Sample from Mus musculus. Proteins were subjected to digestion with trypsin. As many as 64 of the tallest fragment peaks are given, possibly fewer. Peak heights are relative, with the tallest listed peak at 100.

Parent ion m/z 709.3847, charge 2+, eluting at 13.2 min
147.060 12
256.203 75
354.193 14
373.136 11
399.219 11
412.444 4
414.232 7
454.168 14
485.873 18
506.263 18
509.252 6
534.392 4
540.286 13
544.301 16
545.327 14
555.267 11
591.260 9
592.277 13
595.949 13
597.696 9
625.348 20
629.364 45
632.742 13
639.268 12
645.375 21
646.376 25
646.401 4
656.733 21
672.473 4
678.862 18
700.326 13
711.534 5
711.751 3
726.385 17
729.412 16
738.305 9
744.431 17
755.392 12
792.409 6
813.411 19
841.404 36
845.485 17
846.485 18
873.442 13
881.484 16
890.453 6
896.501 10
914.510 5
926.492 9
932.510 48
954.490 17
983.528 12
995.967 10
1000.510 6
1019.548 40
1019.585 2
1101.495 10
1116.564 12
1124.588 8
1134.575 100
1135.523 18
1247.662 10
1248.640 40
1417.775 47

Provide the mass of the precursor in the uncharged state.
The m/z less the proton mass (1.00728), all multiplied by 2, is 1416.755 Da.

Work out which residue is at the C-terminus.
Lysine, K.

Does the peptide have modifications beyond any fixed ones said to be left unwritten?
Yes, report carbamidomethylation on the N-terminus.

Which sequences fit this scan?
(cam)-LLDSSTVTHLFK 0.90

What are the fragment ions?
256.203 -> a2, 399.219 -> b3, 506.263 -> b9(2+), 555.267 -> b5-H2O, 645.375 -> y5, 744.431 -> y6, 755.392 -> b7-H2O, 845.485 -> y7, 846.485 -> y7 13C, 914.510 -> y8-H2O, 932.510 -> y8, 1019.548 -> y9, 1116.564 -> y10-H2O, 1124.588 -> b10, 1134.575 -> y10, 1247.662 -> y11

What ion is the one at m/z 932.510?
The ion at m/z 932.510 is y8, corresponding to the last 8 residues (STVTHLFK), charge 1+.

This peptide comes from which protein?
Proteasome subunit alpha type-6 (Psma6, Q9QUM9), residues 60 to 71.